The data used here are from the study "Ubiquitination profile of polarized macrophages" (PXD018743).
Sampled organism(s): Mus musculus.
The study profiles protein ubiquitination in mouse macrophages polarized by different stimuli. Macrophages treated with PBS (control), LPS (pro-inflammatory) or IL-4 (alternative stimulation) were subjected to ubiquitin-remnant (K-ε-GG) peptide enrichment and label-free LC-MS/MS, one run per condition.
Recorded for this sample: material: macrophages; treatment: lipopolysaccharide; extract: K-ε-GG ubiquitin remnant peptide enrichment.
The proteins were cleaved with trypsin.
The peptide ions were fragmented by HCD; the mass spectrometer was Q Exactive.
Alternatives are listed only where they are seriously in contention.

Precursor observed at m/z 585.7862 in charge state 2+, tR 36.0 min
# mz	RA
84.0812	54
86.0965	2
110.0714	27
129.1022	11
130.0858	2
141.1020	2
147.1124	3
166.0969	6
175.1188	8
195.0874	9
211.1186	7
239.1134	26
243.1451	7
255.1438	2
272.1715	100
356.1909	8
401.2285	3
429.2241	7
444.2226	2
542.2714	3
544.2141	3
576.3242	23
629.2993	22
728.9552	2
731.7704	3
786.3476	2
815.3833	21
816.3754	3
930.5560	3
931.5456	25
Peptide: [Acetyl]-AK[GG]WGQGDPR
P(correct): 0.99
Next best: none found
Error: +0.1 ppm
Share of listed intensity explained: 45%
Cleavages seen: 5 of 8
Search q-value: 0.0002
From protein: Activator of 90 kDa heat shock protein ATPase homolog 2 (Ahsa2, Q8N9S3)
Location: 2-10
Precursor neutral mass: 1169.558 Da
Order taken from the database: A1-K2, G4-Q5, G6-D7
Fragment annotation:
- y1, 175.12
- y2, 272.17
- y4, 444.22
- y6, 629.30
- y7, 815.38
- b2, 356.19
- b3, 542.27
- y2-NH3, 255.14
- int K[GG]W-CO, 401.23
- int K[GG]W, 429.22